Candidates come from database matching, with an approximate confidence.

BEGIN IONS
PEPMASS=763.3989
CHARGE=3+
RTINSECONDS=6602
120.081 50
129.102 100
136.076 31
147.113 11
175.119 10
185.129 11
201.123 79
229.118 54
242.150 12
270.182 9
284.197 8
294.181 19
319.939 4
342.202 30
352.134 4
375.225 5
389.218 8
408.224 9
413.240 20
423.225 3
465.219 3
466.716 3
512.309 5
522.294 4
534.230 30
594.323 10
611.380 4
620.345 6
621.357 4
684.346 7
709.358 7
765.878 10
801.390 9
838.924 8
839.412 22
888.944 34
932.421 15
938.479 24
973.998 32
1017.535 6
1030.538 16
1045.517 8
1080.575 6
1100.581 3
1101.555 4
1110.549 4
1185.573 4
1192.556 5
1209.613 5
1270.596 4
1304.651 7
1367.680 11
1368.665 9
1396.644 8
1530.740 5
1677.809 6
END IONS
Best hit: DLLAVVFYGTEKDKN[Deamidated]SVNFK, 98%
PTMs: deamidation on N15 | Explained intensity: 78% | Backbone bonds with an ion: 14 of 19 | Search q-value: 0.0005 | Source protein: X-ray repair cross-complementing protein 6 (XRCC6, P12956) | Organism: Homo sapiens | Neutral mass: 2287.175 Da
Peak labels:
immonium F: 120.081
y1-H2O: 129.102
immonium Y: 136.076
y1: 147.113
int. LA: 185.129
a2: 201.123
b2: 229.118
int. AVV: 270.182
int. LAV: 284.197
y2: 294.181
b3: 342.202
y3: 408.224
b4: 413.240
b5: 512.309
y5: 594.323
b6: 611.380
y12 2+: 684.346
y6: 709.358
y13 2+: 765.878
b15-H2O 2+: 838.924
y14 2+: 839.412
y15 2+: 888.944
y16 2+: 938.479
y17 2+: 973.998
y18 2+: 1030.538
y9: 1080.575
y10: 1209.613
y12: 1367.680
y13: 1530.740
y14: 1677.809

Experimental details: The origin of the sample is Homo sapiens. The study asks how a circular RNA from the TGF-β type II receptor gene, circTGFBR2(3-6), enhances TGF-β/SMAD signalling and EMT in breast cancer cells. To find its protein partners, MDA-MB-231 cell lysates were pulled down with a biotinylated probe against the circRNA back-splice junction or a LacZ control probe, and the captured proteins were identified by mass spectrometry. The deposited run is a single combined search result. The sample: strain: MDA-MB-231; material: cell lysate; extract: RNA pull-down with biotinylated antisense probe, on-bead tryptic digest. Enzymatic digestion was performed using trypsin. Instrument: Orbitrap Exploris 480, HCD.